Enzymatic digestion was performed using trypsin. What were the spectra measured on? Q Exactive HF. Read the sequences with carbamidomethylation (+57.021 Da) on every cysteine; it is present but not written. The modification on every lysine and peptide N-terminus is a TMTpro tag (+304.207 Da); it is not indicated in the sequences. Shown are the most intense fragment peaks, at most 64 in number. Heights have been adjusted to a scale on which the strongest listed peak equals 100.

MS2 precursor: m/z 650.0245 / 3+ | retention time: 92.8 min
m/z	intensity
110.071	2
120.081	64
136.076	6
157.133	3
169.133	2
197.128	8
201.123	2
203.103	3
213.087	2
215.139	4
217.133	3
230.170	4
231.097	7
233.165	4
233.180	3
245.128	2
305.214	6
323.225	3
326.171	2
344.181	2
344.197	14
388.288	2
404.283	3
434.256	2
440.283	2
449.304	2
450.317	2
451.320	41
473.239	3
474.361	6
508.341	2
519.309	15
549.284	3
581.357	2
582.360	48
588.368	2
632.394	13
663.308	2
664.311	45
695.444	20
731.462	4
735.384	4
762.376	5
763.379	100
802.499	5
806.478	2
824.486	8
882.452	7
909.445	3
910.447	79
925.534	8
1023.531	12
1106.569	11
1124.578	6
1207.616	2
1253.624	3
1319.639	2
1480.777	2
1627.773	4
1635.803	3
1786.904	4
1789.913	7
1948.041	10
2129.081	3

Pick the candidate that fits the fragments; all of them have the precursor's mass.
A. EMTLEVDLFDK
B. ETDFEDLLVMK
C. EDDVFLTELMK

C. For the b and y ions, the match counts are 2 for A, 3 for B and 13 for C.

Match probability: 99%
Annotation:
y1	451.320
y2	582.360
y3	695.444
y4	824.486
y5	925.534
b1	434.256
b2	549.284
b3	664.311
b4	763.379
b5	910.447
b6	1023.531
b7	1124.578
b8	1253.624
y4-H2O	806.478
b7-H2O	1106.569
a4	735.384
a5	882.452
internal LT-H2O	197.128
internal TE-CO	203.103
internal TE-H2O	213.087
internal LT	215.139
internal TE	231.097
internal LTE-H2O	326.171
internal LTE	344.181
F immonium	120.081
tag ion	305.214